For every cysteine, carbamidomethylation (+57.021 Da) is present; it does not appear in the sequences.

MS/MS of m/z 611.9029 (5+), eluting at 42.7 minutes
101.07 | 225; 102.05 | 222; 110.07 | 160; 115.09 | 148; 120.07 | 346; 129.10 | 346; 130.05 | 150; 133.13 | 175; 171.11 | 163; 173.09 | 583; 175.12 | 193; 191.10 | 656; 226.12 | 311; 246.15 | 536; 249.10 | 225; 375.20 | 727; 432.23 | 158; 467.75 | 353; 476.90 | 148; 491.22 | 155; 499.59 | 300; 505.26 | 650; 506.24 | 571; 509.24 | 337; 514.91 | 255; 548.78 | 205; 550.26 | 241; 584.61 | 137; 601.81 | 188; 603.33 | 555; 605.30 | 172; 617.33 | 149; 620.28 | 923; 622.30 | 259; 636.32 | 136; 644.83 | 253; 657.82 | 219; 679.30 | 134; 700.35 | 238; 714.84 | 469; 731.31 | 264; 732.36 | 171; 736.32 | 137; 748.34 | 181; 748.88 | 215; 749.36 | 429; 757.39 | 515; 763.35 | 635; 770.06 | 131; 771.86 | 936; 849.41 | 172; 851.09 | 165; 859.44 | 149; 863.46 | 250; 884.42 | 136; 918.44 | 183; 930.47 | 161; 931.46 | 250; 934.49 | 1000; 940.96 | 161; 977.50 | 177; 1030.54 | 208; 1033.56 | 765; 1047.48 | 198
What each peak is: 101.07: imm. Q | 102.05: imm. E | 110.07: imm. H | 171.11: GL internal | 175.12: y(1) | 226.12: PQ internal | 246.15: y(2) | 375.20: y(3) | 476.90: b(12)³⁺ | 505.26: y(13)³⁺ | 506.24: y(4) | 514.91: b(13)³⁺ | 548.78: b(9)-H2O²⁺ | 550.26: b(4) | 620.28: y(5) | 622.30: b(10)²⁺ | 636.32: y(11)-NH3²⁺ | 644.83: y(11)²⁺ | 657.82: b(11)²⁺ | 679.30: b(5) | 700.35: y(12)-NH3²⁺ | 714.84: b(12)²⁺ | 731.31: y(6)-NH3 | 732.36: b(19)³⁺ | 736.32: b(6) | 748.34: y(6) | 748.88: y(13)-NH3²⁺ | 757.39: y(13)²⁺ | 763.35: b(13)-NH3²⁺ | 770.06: b(20)³⁺ | 771.86: b(13)²⁺ | 849.41: b(7) | 884.42: b(15)²⁺ | 918.44: y(8) | 940.96: b(16)²⁺ | 977.50: b(8) | 1047.48: y(9)
Top candidate: RTYEEGLKHEANNPQLKEGLQNMEAR
Confidence: high, 99%
Modified residues: none
Molecular formula: C128H207N41O44S
Precursor mass error: -5.2 ppm
Matched intensity: 57%
Precursor neutral mass: 3054.478 Da

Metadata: In terms of species, the sample is from Homo sapiens. Conditions of this sample: extract: whole proteome; method: triplex SILAC (light/medium/heavy), basic reversed-phase fractionation, Q Exactive; silac mix: light lenalidomide 1 uM, medium lenalidomide 10 uM, heavy DMSO; fraction: 21. Proteins were subjected to digestion with trypsin. Fragmentation used: HCD.